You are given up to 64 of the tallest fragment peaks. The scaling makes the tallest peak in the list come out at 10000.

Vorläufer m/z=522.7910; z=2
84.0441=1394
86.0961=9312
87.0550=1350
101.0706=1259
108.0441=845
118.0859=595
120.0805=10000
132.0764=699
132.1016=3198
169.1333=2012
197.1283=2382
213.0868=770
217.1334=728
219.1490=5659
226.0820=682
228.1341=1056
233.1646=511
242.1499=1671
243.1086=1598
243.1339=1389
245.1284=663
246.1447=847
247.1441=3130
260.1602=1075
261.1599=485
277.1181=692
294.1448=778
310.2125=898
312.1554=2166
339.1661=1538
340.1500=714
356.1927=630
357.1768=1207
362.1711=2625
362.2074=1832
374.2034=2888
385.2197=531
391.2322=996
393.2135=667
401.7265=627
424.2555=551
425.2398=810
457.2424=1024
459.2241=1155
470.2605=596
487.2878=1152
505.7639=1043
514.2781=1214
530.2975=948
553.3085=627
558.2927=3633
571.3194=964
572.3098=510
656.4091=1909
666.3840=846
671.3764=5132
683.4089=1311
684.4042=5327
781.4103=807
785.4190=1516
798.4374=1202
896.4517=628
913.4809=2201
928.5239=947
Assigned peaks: 132.1016 [y1 +L] | 260.1602 [y2 +Q] | 374.2034 [y3 +N] | 487.2878 [y4 +L] | 683.4089 [y6 +PV] | 798.4374 [y7 +D] | 247.1441 [b2 +FV] | 362.1711 [b3 +D] | 459.2241 [b4 +P] | 558.2927 [b5 +V] | 671.3764 [b6 +L] | 785.4190 [b7 +N] | 913.4809 [b8 +Q] | 242.1499 [y2-H2O] | 243.1339 [y2-NH3] | 356.1927 [y3-H2O] | 357.1768 [y3-NH3] | 470.2605 [y4-NH3] | 666.3840 [y6-NH3] | 781.4103 [y7-NH3] | 896.4517 [b8-NH3] | 219.1490 [a2] | 530.2975 [a5] | 514.2781 [precursor-NH3 2+] | 169.1333 [internal PV-CO] | 197.1283 [internal PV] | 213.0868 [internal DP] | 228.1341 [internal LN] | 243.1086 [internal NQ] | 310.2125 [internal PVL] | 312.1554 [internal VDP] | 424.2555 [internal PVLN] | 425.2398 [internal DPVL] | 84.0441 [imm. Q-NH3] | 86.0961 [imm. L/I] | 87.0550 [imm. N] | 101.0706 [imm. Q] | 120.0805 [imm. F]
Putative IDs:
  FVDPVLNQL, probability 99%
Modified residues: none | Chemical formula: C49H77N11O14 | Matched intensity: 75% | Backbone bonds with an ion: 7 of 8 | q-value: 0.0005 | Taxon: Homo sapiens | Neutral mass: 1043.567 Da | Order taken from the database: F1-V2
Probably co-isolated: RLDVSLPFV, charge 2, m/z 523.31; its peaks: 118.0859 [y1] | 362.2074 [y3] | 385.2197 [b3] | 571.3194 [b5] | 684.4042 [b6] | 928.5239 [b8]

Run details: The sample was sourced from Homo sapiens. Sample details: run type: fraction series; strain: SK-N-MC expressing HLA-A*02:01; material: cells; health: Ewing sarcoma; treatment: interferon gamma; dose: 100 IU/mL; time: 24 h; extract: HLA class I peptides (bb7.2 immunoprecipitation); fraction: 6. Prep note: protease digestion skipped. Recorded with HCD fragmentation (instrument: Orbitrap Fusion).